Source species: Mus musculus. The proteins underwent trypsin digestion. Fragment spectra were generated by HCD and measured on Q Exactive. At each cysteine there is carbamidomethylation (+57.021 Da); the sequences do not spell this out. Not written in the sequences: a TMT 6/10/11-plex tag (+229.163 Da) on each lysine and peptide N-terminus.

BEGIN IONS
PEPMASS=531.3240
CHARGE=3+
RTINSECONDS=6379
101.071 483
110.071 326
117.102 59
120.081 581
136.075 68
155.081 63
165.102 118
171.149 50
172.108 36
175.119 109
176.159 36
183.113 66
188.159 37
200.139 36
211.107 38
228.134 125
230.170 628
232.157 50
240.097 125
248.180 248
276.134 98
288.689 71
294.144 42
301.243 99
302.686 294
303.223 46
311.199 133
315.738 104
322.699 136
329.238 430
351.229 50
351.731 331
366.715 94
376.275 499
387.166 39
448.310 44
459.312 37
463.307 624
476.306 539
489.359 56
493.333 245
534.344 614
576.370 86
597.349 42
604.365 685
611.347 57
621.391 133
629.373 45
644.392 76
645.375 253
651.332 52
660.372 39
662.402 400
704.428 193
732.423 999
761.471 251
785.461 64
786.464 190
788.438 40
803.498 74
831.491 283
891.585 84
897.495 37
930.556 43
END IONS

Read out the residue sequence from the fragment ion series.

The precursor is at m/z 531.3240, its charge is 3+, and its neutral mass is 1590.950 Da.

y series | from C-terminus | start H2O + H+ (19.018):
y1 376.275: +357.257 = K(+229.16)
y2 463.307: +87.032 = S
y3 534.344: +71.037 = A
y4 662.402: +128.058 = Q
y5 761.471: +99.069 = V
MH+ minus the last y ion: 830.49 = residues not identified by this step

b ladder as read from the N-terminus, with a proton (1.007) as the base:
b1 329.238: +328.231 = V with the terminal +229.16
b2 476.306: +147.068 = F
b3 604.365: +128.059 = Q
b4 732.423: +128.058 = Q
b5 831.491: +99.068 = V
b6 930.556: +99.065 = V

The spectrum matches VFQQVVQASK, whose calculated mass is 1590.950 Da.

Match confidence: 0.99
Fragment assignments: y1 = 376.275; y2 = 463.307; y2++ = 232.157; y3 = 534.344; y4 = 662.402; y5 = 761.471; b1 = 329.238; b2 = 476.306; b3 = 604.365; b4 = 732.423; b5 = 831.491; b6 = 930.556; y4-H2O = 644.392; y4-NH3 = 645.375; y4-H2O++ = 322.699; a1 = 301.243; a2 = 448.310; a3 = 576.370; a4 = 704.428; a5 = 803.498; int(QV-CO) = 200.139; int(QV) = 228.134; int(FQ) = 276.134; imm(Q) = 101.071; imm(F) = 120.081; whole tag = 230.170